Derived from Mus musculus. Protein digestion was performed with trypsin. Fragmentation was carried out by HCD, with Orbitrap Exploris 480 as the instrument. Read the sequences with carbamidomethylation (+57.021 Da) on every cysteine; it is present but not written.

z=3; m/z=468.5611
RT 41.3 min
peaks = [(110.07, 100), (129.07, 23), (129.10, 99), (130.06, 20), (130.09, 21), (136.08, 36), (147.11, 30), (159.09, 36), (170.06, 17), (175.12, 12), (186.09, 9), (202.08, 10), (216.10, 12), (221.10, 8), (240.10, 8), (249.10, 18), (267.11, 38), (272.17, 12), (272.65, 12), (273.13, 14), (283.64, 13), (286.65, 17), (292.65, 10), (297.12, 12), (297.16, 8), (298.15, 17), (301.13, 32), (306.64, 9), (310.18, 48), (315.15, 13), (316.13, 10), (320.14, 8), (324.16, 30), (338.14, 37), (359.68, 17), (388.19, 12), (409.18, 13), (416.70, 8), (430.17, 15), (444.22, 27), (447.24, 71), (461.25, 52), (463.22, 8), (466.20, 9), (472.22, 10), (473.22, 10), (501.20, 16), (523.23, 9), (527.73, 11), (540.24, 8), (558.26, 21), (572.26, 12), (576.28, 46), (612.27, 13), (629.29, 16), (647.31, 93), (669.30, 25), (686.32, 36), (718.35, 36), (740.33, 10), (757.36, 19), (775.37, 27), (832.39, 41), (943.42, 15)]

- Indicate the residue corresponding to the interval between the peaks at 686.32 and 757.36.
  The step is 71.04; alanine (A) has residue mass 71.04 and matches it.

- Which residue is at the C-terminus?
  Lysine, K.

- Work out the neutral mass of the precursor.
  Neutral mass = 3 × (m/z − 1.00728) = 1402.661 Da.

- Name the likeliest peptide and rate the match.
  KWEQGGAAEHYK (99%)

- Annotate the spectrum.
  110.07 is Imm-H; 129.07 is GA internal; 129.10 is y(1)-H2O; 130.09 is y(1)-NH3; 136.08 is Imm-Y; 147.11 is y(1); 159.09 is Imm-W; 186.09 is QG internal; 249.10 is EH-H2O internal; 267.11 is EH internal; 273.13 is HY-CO internal; 286.65 is b(4)++; 298.15 is b(2)-NH3; 301.13 is HY internal; 306.64 is b(5)-NH3++; 310.18 is y(2); 316.13 is WE internal; 320.14 is AEH-H2O internal; 324.16 is y(5)++; 338.14 is AEH internal; 359.68 is y(6)++; 388.19 is y(7)++; 416.70 is y(8)++; 430.17 is EHY internal; 444.22 is b(3); 447.24 is y(3); 472.22 is y(9)-NH3++; 558.26 is y(4)-H2O; 576.28 is y(4); 612.27 is b(5)-NH3; 647.31 is y(5); 669.30 is b(6)-NH3; 686.32 is b(6); 718.35 is y(6); 740.33 is b(7)-NH3; 757.36 is b(7); 775.37 is y(7); 832.39 is y(8); 943.42 is y(9)-NH3

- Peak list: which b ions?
  b3, b4, b6 and b7.

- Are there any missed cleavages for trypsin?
  1; cleavage was missed after K1.

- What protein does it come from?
  MHC class I antigen (H2, A0A286R3P2), residues 170 to 181 (shared; other genes: 2).